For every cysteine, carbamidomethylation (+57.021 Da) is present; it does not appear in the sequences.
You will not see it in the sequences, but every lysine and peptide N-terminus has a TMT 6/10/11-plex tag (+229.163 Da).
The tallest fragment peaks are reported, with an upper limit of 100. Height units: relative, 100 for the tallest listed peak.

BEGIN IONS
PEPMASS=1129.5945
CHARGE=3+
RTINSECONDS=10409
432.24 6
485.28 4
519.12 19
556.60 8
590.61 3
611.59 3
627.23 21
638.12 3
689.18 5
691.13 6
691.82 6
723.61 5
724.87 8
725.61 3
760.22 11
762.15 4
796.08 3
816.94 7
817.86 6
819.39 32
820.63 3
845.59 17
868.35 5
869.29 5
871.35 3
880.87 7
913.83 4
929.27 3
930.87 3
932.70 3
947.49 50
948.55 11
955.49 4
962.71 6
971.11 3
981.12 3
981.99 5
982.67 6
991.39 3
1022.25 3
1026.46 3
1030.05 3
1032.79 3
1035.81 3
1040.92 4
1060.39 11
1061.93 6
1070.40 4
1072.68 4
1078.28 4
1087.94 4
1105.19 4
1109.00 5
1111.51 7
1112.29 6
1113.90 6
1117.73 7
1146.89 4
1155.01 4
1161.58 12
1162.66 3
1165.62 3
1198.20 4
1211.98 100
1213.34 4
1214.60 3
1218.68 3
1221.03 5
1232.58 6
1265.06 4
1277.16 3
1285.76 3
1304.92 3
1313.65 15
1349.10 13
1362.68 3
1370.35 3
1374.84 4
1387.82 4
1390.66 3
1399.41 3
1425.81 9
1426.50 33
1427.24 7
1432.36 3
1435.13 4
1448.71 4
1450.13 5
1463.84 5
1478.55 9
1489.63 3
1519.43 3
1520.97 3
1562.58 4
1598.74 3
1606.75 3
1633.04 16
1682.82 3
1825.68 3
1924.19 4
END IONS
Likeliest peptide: ALAAAPGSPALDLAALGAYCAATIQGATASWAR (near certain)
PTMs: only the fixed ones; Elemental formula: C147[13C]4H241N40[15N]O45S; Calculated mass: 3385.7656 Da; Bonds covered: 17 of 32; Taxon: Paratrimastix pyriformis
Assigned peaks:
432.24: y3
485.28: b3
519.12: y4
556.60: b4
627.23: b5
819.39: y8
845.59: b17++
868.35: b8
947.49: y9
948.55: y9 iso1
1060.39: y10
1161.58: y11
1162.66: y11 iso1
1211.98: y24++ or b24-H2O++
1214.60: y12-H2O
1232.58: y12
1313.65: b26++
1349.10: b27++
1425.81: b29-H2O++
1448.71: b14
1463.84: y14
1478.55: b30++ or y31-H2O++
1633.04: b16
1924.19: b19

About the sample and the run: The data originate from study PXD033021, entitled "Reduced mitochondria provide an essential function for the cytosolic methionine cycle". The sample was taken from Paratrimastix pyriformis. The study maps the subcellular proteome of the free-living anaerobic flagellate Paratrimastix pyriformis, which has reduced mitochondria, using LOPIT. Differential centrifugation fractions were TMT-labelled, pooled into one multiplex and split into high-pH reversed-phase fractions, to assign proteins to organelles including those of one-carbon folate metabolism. Recorded for this sample: material: cells; tmt channels: differential centrifugation subcellular fractions (LOPIT). Peptides were produced with trypsin as the protease. Spectra from Orbitrap Fusion, fragmentation method CID. MS2 resolution: low (0.5 m/z tolerance).